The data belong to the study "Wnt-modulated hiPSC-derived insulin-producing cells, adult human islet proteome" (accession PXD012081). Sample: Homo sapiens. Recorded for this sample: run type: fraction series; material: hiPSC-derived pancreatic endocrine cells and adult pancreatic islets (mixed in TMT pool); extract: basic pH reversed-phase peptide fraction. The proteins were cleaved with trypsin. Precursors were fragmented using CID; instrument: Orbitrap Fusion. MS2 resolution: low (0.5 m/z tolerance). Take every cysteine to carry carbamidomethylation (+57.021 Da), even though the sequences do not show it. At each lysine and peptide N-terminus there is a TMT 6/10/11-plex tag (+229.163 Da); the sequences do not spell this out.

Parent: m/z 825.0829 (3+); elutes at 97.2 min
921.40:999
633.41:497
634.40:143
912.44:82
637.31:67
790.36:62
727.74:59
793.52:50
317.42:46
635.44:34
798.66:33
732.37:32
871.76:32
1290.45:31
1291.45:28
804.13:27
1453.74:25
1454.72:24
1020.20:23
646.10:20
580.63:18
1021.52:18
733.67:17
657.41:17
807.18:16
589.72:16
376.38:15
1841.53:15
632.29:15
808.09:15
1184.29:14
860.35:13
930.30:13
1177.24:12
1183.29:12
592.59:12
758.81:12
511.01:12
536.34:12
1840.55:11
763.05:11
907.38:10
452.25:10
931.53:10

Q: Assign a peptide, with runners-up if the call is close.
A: VTNICSDGTLYCQVPCK
Chance of being right: 99%

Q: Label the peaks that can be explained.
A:
536.34  y(2)
633.41  y(3)
317.42  y(3)(2+)
732.37  y(4)
657.41  b(4)
646.10  b(10)(2+)
1453.74  b(11)
921.40  b(14)(2+)
634.40  y(3) M+1

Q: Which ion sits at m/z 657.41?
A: m/z 657.41, ion b(4), the first 4 residues (VTNI), charge 1+.

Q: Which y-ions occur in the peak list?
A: y2, y3 and y4.